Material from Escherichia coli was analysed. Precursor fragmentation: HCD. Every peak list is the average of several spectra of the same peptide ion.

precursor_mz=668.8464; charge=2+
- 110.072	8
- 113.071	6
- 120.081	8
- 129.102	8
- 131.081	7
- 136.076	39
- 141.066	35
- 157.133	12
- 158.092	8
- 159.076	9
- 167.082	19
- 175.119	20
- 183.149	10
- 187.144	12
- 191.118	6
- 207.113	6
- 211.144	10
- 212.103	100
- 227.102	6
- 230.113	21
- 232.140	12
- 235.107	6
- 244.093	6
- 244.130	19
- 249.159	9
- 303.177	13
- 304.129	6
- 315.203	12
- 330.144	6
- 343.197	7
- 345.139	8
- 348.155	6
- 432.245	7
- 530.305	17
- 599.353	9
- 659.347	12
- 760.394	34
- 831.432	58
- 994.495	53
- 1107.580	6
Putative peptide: GTALYATENIAGR (99%)
PTMs: none
Monoisotopic mass: 1335.6783 Da
Matched intensity: 75%
Residues the ladder does not order: G1-T2, N9-I10
Peak assignments:
131.081  a(2)
136.076  imm Y
141.066  b(2)-H2O
158.092  y(1)-NH3
159.076  b(2)
175.119  y(1)
207.113  internal YA-CO
212.103  b(3)-H2O
230.113  b(3)
232.140  y(2)
235.107  internal YA
244.093  internal EN
303.177  y(3)
315.203  a(4)
343.197  b(4)
345.139  internal TEN
530.305  y(5)
659.347  y(6)
760.394  y(7)
831.432  y(8)
994.495  y(9)
1107.580  y(10)